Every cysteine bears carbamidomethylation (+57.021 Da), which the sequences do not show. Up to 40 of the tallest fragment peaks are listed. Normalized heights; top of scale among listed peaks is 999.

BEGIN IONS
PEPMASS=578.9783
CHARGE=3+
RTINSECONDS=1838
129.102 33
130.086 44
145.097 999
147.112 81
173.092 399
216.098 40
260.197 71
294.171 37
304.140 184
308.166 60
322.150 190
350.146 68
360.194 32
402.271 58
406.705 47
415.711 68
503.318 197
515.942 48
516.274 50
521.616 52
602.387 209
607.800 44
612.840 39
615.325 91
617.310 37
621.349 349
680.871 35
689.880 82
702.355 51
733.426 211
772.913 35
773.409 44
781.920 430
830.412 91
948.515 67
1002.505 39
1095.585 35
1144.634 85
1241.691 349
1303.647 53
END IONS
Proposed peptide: TAPSHPPVSQMVTAAIK
Estimated confidence: confident
Modified residues: none | Molecular formula: C76H127N21O23S | Monoisotopic mass: 1733.9134 Da | Precursor mass error: -0.2 ppm | Intensity explained: 87% | Backbone bonds with an ion: 11 of 16 | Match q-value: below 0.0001 | From protein: H15 domain-containing protein (NEZAVI_LOCUS2973, A0A9P0E8K8) | Location: 35-51 | Species: Nezara viridula | Neutral mass: 1733.913 Da | Order taken from the database: T1-A2, P3-S4, P7-V8, S9-Q10
Peak annotations:
145.097 → a2+
781.920 → y15++
173.092 → b2+
621.349 → y12++
1241.691 → y12+
733.426 → y7+
602.387 → y6+
503.318 → y5+
322.150 → internal PSH
304.140 → internal PSH-H2O
615.325 → internal PSHPPV
1144.634 → y11+
689.880 → y13++
147.112 → y1+
260.197 → y2+
948.515 → y9+
402.271 → y4+
521.616 → y15+++
773.409 → y15-NH3++
130.086 → y1-NH3+
607.800 → b12-H2O++
216.098 → internal SQ
1002.505 → b10+
612.840 → y12-NH3++
772.913 → y15-H2O++
680.871 → y13-H2O++
129.102 → y1-H2O+

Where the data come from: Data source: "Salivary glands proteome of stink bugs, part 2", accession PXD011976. Organism: Nezara viridula. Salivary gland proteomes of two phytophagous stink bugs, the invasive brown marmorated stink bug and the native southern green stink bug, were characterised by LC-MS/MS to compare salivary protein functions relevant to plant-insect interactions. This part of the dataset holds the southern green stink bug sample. Experimental condition: material: salivary glands; sex and stage: mature female; extract: soluble protein extract, trypsin digest. Peptides were produced with trypsin as the protease. Mass spectrometer: Q Exactive Plus.